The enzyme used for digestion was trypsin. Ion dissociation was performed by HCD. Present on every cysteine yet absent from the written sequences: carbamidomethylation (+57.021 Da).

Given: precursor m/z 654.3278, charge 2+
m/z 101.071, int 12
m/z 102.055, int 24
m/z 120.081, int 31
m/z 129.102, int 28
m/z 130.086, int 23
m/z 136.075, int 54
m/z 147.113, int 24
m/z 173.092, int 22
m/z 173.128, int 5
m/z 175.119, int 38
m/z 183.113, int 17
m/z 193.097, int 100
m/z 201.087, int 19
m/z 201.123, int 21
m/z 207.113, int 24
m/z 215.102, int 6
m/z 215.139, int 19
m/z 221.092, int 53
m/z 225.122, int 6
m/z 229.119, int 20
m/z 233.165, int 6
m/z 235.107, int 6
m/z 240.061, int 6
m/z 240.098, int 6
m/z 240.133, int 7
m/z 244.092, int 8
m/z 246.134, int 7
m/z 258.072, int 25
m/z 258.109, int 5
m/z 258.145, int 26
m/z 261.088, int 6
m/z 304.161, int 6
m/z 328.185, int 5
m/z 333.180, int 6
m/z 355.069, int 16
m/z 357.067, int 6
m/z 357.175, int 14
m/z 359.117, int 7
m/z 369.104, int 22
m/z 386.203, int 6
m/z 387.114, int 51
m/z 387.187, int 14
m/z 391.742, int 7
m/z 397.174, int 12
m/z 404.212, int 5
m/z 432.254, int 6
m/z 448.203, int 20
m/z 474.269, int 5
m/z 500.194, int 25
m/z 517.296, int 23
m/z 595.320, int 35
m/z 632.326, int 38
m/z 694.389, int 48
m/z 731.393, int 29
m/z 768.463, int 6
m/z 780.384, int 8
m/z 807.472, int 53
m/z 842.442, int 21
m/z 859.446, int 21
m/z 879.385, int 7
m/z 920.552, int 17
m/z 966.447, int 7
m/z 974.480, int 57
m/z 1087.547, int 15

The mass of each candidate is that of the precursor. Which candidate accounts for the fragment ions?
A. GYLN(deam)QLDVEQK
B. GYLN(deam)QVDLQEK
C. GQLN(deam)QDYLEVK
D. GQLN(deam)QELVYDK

Answer: B
Match counts for b and y ions: 7 for A, 9 for B, 1 for C and 1 for D.

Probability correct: 98%
Identified fragments:
- 101.071: imm Q
- 102.055: imm E
- 129.102: y1-H2O
- 130.086: y1-NH3
- 136.075: imm Y
- 147.113: y1
- 193.097: a2
- 201.123: internal-LN(deam)-CO
- 215.102: internal-VD
- 221.092: b2
- 229.119: internal-LN(deam)
- 240.098: internal-QE-H2O
- 244.092: internal-N(deam)Q
- 258.109: internal-QE
- 258.145: y2-H2O
- 328.185: internal-VDL
- 357.175: internal-LN(deam)Q
- 386.203: y3-H2O
- 387.187: y3-NH3
- 404.212: y3
- 517.296: y4
- 632.326: y5
- 731.393: y6
- 859.446: y7
- 974.480: y8
- 1087.547: y9